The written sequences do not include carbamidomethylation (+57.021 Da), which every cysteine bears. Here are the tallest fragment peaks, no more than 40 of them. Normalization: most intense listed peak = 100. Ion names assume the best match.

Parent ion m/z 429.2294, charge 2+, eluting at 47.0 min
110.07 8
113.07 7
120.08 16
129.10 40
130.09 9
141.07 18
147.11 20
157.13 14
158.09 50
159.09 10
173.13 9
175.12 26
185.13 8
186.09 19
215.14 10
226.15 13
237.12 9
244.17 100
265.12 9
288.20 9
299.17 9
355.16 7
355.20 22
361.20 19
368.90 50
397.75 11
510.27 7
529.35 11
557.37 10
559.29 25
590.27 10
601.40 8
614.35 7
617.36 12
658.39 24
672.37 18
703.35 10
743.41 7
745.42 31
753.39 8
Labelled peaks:
y1 +K 147.11
y2 +P 244.17
y4 +WE 559.29
y5 +L 672.37
y6 +A 743.41
b2 +NA 186.09
b3 +L 299.17
y1-H2O 129.10
y1-NH3 130.09
y2-H2O 226.15
y3-H2O 355.20
a2 158.09
AL-CO internal 157.13
AL internal 185.13
immonium W 159.09
Proposed peptides:
  NALWEPK (confidence 99%)
PTMs: none
Bond coverage: 5 of 6
Organism: Homo sapiens
Stretches of unproven order: W4-E5

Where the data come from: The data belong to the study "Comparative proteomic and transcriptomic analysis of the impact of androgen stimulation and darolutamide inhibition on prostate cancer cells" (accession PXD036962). The origin of the sample is Homo sapiens. Androgen-sensitive VCaP prostate cancer cells were stimulated with the synthetic androgen R1881 and treated with the AR antagonist darolutamide, and profiled by label-free proteomics at two time points. The study compares protein responses with transcript responses to androgen stimulation and AR inhibition. Sample conditions: strain: VCaP; material: prostate cancer cell line. For digestion, trypsin was used. Instrument = Q Exactive Plus; fragmentation = HCD.